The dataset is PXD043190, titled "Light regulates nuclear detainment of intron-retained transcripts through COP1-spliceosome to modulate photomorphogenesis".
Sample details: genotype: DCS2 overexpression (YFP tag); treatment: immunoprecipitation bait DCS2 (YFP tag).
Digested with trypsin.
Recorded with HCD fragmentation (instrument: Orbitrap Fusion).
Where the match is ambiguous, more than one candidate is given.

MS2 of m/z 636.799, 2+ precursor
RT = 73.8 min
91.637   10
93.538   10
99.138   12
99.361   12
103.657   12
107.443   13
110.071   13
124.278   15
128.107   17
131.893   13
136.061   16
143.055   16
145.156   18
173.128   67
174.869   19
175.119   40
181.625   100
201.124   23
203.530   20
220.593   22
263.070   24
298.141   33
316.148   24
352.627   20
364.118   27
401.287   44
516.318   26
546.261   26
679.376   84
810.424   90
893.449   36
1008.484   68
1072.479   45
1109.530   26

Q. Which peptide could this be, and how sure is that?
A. VTDM[Oxidation]MYDLIR
Posterior probability: 95%

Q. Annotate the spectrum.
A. 173.128 (a2+); 175.119 (y1+); 201.124 (b2+); 263.070 (int. DM[Oxidation]); 298.141 (b3-H2O+); 316.148 (b3+); 364.118 (int. TDM[Oxidation]); 401.287 (y3+); 516.318 (y4+); 679.376 (y5+); 810.424 (y6+); 1008.484 (y8-CH4SO+); 1072.479 (y8+); 1109.530 (y9-CH4SO+)

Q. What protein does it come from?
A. Bifunctional aspartokinase/homoserine dehydrogenase 2, chloroplastic (AKHSDH2, O81852), residues 130 to 139 (shared; other genes: 3).

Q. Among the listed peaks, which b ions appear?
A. b2 and b3.

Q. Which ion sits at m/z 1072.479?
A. m/z 1072.479 is due to y8+, that is, the last 8 residues (DMMYDLIR), charge 1+.